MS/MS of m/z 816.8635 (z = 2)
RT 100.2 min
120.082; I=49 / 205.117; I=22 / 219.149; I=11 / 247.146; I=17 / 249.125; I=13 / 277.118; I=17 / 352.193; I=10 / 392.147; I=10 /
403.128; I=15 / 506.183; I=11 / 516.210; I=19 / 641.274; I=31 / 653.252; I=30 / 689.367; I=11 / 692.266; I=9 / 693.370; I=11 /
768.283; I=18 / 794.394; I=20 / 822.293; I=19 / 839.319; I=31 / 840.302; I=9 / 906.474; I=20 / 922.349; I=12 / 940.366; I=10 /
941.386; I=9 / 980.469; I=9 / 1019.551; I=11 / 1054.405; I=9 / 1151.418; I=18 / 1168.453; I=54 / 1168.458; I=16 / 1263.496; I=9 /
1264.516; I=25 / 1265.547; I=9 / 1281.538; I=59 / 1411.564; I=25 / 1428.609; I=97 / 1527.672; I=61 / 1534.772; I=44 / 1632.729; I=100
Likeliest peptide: FEDNFDATNNLFVS
Estimated probability: 99%
Theoretical neutral mass: 1631.7104 Da | Intensity explained: 67% | Cleavages seen: 12 of 13 | Specificity: one end was not made by the enzyme
Ion assignments:
120.082; I=49 immonium F / 205.117; I=22 y2 / 219.149; I=11 internal FV-CO / 247.146; I=17 internal FV / 249.125; I=13 a2 / 277.118; I=17 b2 / 352.193; I=10 y3 / 392.147; I=10 b3 /
403.128; I=15 ? / 506.183; I=11 b4 / 516.210; I=19 ? / 641.274; I=31 ? / 653.252; I=30 b5 / 689.367; I=11 ? / 692.266; I=9 ? / 693.370; I=11 ? /
768.283; I=18 b6 / 794.394; I=20 y7 / 822.293; I=19 b7-NH3 / 839.319; I=31 b7 / 840.302; I=9 ? / 906.474; I=20 ? / 922.349; I=12 b8-H2O / 940.366; I=10 b8 /
941.386; I=9 ? / 980.469; I=9 y9 / 1019.551; I=11 ? / 1054.405; I=9 b9 / 1151.418; I=18 b10-NH3 / 1168.453; I=54 b10 / 1168.458; I=16 ? / 1263.496; I=9 ? /
1264.516; I=25 b11-NH3 / 1265.547; I=9 ? / 1281.538; I=59 b11 / 1411.564; I=25 b12-NH3 / 1428.609; I=97 b12 / 1527.672; I=61 b13 / 1534.772; I=44 ? / 1632.729; I=100 ?

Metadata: The sample: organism: Physcomitrella patens. Digest: trypsin. Instrument | TripleTOF 5600.